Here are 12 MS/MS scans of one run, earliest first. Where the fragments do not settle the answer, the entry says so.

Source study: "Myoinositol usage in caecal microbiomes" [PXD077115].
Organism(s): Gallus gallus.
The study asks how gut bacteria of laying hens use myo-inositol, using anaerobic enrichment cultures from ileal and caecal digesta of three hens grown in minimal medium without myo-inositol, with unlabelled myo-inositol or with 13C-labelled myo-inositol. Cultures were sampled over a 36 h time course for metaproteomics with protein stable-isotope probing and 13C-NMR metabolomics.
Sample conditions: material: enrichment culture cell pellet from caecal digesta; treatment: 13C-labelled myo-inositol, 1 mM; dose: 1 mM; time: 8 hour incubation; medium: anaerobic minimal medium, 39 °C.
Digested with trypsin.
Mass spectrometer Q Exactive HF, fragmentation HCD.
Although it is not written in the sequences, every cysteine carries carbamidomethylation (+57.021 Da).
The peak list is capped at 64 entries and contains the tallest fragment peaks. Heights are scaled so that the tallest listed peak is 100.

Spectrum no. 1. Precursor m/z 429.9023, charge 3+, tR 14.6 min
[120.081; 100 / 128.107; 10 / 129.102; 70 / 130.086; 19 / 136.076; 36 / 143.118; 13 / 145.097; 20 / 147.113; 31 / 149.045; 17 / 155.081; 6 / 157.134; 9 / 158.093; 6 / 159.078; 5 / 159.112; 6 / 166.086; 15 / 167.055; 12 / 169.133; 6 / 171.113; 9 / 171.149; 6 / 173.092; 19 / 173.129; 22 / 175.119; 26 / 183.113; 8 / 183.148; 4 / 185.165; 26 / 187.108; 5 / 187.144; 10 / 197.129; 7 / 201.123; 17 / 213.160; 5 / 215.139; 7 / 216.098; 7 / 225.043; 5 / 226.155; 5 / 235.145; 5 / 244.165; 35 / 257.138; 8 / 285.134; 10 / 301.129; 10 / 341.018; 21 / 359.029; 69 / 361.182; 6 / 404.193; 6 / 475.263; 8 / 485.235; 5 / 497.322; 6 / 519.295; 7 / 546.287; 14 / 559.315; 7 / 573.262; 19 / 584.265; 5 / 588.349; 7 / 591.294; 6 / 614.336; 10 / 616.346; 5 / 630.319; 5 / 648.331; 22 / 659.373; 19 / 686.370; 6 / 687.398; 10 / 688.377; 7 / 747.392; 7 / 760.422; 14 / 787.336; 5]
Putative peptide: KPSVFEIQDPK
Match probability: 0.60
Other possibilities: WMAPKKAGDGVK (0.05)
Interpreted peaks, assuming the first: 120.081 [F immonium], 129.102 [y1-H2O], 130.086 [y1-NH3], 147.113 [y1], 226.155 [b2], 244.165 [y2]

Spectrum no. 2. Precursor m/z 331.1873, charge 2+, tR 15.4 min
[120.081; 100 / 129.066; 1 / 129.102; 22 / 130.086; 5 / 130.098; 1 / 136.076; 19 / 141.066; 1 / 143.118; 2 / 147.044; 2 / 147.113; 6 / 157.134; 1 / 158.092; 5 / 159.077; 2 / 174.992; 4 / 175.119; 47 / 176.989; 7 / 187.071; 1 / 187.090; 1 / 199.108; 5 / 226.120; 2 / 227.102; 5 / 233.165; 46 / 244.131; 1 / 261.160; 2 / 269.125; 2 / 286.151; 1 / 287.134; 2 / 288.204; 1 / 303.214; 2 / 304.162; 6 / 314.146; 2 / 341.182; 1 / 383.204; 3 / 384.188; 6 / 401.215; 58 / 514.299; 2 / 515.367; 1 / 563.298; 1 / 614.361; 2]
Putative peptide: unassigned

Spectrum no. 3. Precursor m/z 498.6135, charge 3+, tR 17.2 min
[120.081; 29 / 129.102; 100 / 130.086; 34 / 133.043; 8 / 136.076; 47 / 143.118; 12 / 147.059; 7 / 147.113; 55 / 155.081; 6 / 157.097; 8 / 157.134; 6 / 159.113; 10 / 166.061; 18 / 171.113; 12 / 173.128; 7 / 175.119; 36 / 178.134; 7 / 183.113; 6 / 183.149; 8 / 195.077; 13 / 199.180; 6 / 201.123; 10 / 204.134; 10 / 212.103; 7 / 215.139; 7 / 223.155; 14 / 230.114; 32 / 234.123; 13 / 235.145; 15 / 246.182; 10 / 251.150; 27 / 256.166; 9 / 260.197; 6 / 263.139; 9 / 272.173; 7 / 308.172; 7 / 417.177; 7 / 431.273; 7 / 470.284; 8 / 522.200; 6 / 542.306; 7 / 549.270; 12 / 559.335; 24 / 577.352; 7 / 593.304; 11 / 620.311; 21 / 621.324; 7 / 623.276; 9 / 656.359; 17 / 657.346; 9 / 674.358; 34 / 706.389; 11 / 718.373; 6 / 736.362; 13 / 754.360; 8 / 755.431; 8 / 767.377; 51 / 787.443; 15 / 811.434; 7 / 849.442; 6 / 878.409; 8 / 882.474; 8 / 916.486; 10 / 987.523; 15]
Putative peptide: unidentified

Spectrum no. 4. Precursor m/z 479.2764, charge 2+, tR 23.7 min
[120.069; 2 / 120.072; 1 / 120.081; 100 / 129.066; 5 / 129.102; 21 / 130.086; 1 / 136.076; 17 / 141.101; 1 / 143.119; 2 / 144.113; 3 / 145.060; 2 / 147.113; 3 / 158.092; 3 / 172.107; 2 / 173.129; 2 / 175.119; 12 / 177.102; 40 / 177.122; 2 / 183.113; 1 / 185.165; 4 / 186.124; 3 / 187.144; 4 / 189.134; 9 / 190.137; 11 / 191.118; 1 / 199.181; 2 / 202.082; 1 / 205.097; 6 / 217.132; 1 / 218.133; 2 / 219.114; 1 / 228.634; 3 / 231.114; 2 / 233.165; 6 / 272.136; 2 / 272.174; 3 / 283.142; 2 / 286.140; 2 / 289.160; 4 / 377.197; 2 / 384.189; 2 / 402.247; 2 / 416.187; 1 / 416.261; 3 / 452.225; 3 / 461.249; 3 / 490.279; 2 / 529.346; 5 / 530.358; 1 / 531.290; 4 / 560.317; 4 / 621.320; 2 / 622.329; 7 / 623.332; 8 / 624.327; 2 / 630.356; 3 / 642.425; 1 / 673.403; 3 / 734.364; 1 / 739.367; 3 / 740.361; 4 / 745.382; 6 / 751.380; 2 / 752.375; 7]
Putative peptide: unidentified

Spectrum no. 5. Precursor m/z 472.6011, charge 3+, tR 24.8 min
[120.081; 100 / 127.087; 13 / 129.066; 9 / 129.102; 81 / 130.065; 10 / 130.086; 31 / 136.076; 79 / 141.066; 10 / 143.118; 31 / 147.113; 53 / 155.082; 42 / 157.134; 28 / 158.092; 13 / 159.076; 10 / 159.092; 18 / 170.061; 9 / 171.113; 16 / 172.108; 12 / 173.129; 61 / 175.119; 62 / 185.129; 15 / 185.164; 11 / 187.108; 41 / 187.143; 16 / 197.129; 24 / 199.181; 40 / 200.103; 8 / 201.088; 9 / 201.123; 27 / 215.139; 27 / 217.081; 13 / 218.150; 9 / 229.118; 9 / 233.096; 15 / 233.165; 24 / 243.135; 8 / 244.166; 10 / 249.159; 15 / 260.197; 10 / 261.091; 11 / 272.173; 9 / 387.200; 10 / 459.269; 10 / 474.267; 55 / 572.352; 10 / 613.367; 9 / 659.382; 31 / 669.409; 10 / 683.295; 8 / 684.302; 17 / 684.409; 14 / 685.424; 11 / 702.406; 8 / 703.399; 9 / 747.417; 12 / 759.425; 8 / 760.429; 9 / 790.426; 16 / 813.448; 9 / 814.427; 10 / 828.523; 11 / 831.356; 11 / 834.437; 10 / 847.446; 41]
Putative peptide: unassigned

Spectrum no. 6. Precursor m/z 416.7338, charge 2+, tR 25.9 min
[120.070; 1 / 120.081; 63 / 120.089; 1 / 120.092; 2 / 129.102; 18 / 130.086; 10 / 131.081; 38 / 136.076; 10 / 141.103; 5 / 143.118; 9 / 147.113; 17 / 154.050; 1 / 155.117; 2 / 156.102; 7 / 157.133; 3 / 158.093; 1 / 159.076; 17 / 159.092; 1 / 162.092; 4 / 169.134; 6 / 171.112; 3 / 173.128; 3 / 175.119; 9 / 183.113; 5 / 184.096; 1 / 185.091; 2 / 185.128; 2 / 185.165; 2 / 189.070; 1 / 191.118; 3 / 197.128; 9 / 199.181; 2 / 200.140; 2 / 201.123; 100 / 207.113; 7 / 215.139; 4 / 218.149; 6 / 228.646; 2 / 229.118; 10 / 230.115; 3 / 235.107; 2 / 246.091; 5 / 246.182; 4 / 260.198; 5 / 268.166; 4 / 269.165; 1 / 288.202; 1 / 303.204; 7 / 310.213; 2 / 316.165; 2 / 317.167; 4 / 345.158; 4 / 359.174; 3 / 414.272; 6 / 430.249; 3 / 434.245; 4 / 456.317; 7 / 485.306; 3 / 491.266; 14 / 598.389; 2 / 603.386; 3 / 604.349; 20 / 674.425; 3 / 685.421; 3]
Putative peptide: DIIGMGVK
Match probability: 0.95
Chemical formula: C36H65N9O11S
Bond coverage: 6 of 7
Interpreted peaks: 129.102 [y1-H2O], 130.086 [y1-NH3], 147.113 [y1], 201.123 [a2], 229.118 [b2], 246.091 [GMG internal], 246.182 [y2], 303.204 [y3], 345.158 [GMGV internal], 359.174 [IGMG internal], 434.245 [y4], 491.266 [y5], 604.349 [y6]

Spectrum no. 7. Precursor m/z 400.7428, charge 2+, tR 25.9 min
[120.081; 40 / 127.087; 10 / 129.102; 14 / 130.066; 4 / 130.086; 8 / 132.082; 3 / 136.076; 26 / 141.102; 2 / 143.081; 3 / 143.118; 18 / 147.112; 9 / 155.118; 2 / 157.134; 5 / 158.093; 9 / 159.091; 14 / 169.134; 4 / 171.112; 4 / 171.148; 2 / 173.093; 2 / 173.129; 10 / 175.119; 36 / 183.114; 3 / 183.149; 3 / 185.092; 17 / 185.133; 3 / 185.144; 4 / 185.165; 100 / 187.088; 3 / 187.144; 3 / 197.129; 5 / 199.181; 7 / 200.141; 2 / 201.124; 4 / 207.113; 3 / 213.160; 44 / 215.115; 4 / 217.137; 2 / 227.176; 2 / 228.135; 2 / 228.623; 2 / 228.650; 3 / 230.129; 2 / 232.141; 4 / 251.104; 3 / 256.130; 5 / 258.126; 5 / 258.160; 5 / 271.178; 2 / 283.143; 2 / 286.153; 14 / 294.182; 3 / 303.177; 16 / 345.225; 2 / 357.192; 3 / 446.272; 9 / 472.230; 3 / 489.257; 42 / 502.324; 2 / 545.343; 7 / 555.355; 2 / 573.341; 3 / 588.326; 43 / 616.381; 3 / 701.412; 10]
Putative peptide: VLVWAGR
Match probability: 0.95
Chemical formula: C38H61N11O8
Bond coverage: 6 of 6
Interpreted peaks: 158.093 [y1-NH3], 159.091 [W immonium], 175.119 [y1], 185.165 [a2], 213.160 [b2], 215.115 [y2-NH3], 230.129 [WA-CO internal], 232.141 [y2], 258.126 [WA internal], 286.153 [y3-NH3], 303.177 [y3], 357.192 [VWA internal], 472.230 [y4-NH3], 489.257 [y4], 588.326 [y5], 701.412 [y6]

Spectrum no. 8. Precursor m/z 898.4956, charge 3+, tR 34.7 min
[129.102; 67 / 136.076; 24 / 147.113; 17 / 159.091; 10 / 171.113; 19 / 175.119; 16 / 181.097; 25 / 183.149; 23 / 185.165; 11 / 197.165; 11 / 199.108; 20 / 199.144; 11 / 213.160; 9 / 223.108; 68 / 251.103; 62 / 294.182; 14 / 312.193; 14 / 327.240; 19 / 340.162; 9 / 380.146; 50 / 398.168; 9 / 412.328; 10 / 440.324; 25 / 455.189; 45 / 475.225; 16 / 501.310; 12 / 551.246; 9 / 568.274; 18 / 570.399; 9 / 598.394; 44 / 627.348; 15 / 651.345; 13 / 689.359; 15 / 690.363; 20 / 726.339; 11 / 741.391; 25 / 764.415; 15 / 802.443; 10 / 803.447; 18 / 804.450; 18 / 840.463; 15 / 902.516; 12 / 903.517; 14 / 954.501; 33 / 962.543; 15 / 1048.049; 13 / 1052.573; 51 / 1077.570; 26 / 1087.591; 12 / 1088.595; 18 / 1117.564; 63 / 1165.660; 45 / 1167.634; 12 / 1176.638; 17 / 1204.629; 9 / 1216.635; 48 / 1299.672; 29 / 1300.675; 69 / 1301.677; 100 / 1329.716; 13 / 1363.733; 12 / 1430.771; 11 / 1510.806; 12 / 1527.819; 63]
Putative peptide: not identified

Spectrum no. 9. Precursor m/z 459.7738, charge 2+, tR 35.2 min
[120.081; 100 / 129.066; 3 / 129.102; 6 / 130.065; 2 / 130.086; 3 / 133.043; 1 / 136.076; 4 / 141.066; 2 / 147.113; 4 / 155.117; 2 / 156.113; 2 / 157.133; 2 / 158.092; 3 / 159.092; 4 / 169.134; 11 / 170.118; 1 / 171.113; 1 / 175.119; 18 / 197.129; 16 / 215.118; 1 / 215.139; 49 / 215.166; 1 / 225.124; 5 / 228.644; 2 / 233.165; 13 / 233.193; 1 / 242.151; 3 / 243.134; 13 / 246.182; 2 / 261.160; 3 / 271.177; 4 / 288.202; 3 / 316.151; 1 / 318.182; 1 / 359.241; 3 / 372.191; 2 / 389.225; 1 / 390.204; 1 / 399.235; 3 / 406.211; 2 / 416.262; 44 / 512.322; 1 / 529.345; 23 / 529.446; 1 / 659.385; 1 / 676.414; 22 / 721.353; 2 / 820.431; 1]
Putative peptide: ELFLGALR
Match probability: 0.95
Chemical formula: C43H71N11O11
Bond coverage: 6 of 7
Interpreted peaks: 120.081 [F immonium], 129.066 [GA internal], 158.092 [y1-NH3], 171.113 [LG internal], 175.119 [y1], 215.139 [a2], 225.124 [b2-H2O], 233.165 [LF-CO internal], 242.151 [LGA internal], 243.134 [b2], 261.160 [LF internal], 271.177 [y2-NH3], 288.202 [y2], 318.182 [FLG internal], 359.241 [y3], 372.191 [b3-H2O], 390.204 [b3], 399.235 [y4-NH3], 416.262 [y4], 512.322 [y5-NH3], 529.345 [y5], 659.385 [y6-NH3], 676.414 [y6]

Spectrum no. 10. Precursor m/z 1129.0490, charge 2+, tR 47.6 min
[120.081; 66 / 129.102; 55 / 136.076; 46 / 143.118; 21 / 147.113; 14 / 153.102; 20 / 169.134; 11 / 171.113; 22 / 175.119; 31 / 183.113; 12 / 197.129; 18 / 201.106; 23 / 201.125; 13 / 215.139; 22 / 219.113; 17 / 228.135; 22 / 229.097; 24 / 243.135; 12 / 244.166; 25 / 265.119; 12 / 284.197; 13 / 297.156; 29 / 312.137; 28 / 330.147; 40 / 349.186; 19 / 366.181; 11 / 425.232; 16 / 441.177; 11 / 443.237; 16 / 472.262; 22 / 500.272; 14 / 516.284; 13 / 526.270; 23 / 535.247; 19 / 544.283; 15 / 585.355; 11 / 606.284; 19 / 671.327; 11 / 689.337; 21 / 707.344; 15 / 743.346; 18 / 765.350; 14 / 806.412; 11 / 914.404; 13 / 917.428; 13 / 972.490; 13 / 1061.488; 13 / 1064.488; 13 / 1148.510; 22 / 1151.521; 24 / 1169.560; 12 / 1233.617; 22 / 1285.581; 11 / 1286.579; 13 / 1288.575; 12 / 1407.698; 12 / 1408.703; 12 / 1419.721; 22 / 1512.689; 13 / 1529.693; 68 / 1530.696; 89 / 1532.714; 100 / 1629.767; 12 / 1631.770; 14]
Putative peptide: no reliable match

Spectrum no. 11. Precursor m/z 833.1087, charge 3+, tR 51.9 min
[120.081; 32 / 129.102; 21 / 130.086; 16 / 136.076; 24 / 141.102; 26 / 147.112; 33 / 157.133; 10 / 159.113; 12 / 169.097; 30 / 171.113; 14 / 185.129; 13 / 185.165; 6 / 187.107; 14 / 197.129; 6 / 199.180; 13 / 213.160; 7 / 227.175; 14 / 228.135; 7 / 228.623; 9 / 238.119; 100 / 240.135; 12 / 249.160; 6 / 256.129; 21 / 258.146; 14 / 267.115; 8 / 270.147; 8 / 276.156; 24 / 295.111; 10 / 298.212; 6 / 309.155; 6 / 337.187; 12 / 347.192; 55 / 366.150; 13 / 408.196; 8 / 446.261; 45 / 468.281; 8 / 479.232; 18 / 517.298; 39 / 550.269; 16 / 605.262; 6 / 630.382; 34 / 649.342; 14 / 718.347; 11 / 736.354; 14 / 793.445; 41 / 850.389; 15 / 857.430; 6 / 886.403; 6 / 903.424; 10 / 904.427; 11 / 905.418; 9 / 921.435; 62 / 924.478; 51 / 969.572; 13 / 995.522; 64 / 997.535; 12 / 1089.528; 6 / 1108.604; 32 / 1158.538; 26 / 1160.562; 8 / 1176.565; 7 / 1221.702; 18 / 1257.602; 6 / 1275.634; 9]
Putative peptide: not identified

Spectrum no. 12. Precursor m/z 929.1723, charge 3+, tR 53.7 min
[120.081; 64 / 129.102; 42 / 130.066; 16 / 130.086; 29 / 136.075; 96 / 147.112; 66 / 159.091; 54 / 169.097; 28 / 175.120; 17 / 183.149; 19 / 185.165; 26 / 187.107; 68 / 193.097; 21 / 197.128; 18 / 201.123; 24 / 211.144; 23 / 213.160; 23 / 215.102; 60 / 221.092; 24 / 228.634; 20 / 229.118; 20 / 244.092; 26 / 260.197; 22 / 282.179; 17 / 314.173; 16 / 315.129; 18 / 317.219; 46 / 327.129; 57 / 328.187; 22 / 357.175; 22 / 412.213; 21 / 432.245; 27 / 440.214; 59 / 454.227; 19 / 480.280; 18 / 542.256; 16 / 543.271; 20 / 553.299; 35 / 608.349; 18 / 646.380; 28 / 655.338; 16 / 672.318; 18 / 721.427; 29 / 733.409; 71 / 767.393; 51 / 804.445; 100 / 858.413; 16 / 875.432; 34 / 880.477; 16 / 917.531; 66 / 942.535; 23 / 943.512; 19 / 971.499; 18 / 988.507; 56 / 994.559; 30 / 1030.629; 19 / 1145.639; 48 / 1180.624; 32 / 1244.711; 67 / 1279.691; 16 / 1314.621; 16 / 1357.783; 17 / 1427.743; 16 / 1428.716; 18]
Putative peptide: unidentified